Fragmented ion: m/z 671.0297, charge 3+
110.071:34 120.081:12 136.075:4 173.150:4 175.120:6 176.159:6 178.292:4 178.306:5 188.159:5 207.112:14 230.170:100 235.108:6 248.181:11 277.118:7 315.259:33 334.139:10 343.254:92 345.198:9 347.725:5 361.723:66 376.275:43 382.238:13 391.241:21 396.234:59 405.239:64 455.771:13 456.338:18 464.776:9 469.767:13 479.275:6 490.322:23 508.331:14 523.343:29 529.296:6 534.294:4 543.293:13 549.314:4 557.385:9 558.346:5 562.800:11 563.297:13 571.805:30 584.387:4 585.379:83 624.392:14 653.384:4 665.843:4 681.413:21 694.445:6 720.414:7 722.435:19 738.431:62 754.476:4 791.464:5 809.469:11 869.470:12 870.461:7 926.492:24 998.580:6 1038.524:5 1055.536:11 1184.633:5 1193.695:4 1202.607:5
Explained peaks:
| m/z | ion |
|---|---|
| 110.071 | imm H |
| 120.081 | imm F |
| 207.112 | internal SF-CO |
| 230.170 | tag ion |
| 235.108 | internal SF |
| 277.118 | internal FE |
| 315.259 | a1 |
| 334.139 | internal FEG |
| 343.254 | b1 |
| 361.723 | b4++ |
| 376.275 | y1 |
| 396.234 | b5-H2O++ |
| 405.239 | b5++ |
| 456.338 | b2 |
| 469.767 | b6-H2O++ |
| 523.343 | y2 |
| 534.294 | b7-H2O++ |
| 543.293 | b7++ |
| 557.385 | a3 |
| 562.800 | b8-H2O++ |
| 563.297 | b8-H2O++ isotope |
| 571.805 | b8++ |
| 585.379 | b3 |
| 624.392 | y3 |
| 665.843 | b10++ |
| 681.413 | y4 |
| 694.445 | a4 |
| 722.435 | b4 |
| 738.431 | y5 |
| 791.464 | b5-H2O |
| 809.469 | b5 |
| 869.470 | y6 |
| 926.492 | y7 |
| 1055.536 | y8 |
| 1202.607 | y9 |
Candidates, best first: {"[TMT6plex]-LIEHSFEGMGGTFK[TMT6plex]": "99%"}
Calculated monoisotopic mass: 2010.0650 Da | Mass error: +1.1 ppm | Intensity explained: 81% | Neutral mass: 2010.067 Da | Order not shown by the fragments: none

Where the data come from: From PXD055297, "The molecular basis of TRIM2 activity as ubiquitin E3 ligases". Species listed for the study: Homo sapiens and Mus musculus. Proteolysis was carried out with trypsin. Acquired with HCD fragmentation.